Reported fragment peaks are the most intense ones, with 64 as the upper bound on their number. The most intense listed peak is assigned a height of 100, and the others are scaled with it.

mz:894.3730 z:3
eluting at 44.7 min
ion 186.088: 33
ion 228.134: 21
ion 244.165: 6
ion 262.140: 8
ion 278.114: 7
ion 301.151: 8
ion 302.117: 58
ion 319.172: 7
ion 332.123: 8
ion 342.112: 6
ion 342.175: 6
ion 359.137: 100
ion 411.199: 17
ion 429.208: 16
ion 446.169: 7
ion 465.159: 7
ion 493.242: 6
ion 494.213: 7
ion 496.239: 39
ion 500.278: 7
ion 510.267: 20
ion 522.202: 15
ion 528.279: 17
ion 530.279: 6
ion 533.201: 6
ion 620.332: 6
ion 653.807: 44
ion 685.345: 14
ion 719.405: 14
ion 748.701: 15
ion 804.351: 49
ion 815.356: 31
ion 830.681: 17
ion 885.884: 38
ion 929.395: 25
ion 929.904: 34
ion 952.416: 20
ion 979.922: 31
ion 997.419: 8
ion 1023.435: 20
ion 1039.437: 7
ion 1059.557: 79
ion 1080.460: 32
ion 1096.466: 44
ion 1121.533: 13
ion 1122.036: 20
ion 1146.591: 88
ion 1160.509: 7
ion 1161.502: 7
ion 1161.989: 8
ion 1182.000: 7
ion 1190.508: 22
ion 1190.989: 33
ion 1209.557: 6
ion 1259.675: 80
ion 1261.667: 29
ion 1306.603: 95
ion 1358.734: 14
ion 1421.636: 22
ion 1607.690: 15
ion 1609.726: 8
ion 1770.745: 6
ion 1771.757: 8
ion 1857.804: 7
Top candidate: (ac)-MQGYNSTSYGEDPLGSHGFDFSDK
How sure: 99%
Molecular formula: C116H161N29O43S
Calculated monoisotopic mass: 2680.1024 Da
Precursor error: -1.9 ppm
Share of listed intensity explained: 58%
Bonds covered: 17 of 23
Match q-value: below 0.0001
Source protein: Uncharacterized protein (NEZAVI_LOCUS8321, A0A9P0MMV0)
Species: Nezara viridula
Residues whose order the peaks leave open: M1-Q2, G10-E11, G18-D20, F21-S22, D23-K24
Peaks accounted for:
  186.088 QG internal
  262.140 y2
  278.114 YN internal
  302.117 b2
  342.112 b3-NH3
  359.137 b3
  465.159 YGED internal
  496.239 y4
  522.202 b4
  653.807 y12 2+
  804.351 y15 2+
  815.356 y7
  885.884 y16 2+
  929.395 y17 2+
  929.904 y17 2+ isotope
  952.416 y8
  979.922 y18 2+
  1023.435 y19 2+
  1039.437 y9
  1080.460 y20 2+
  1096.466 y10
  1161.989 y21 2+
  1182.000 y22-NH3 2+
  1190.508 y22 2+
  1209.557 y11
  1306.603 y12
  1421.636 y13
  1607.690 y15
  1770.745 y16
  1771.757 y16 isotope
  1857.804 y17

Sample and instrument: Sampled organism(s): Nezara viridula. Salivary glands from four mature females dissected, crushed and sonicated in extraction buffer; reduced, alkylated, cleaned up with a 2D Clean-Up Kit, digested in solution with trypsin; LC-MS/MS on Q Exactive Plus, positive ion mode. Conditions of this sample: material: salivary glands; sex and stage: mature female; extract: soluble protein extract, trypsin digest. For digestion, trypsin was used. Instrument of acquisition: Q Exactive Plus.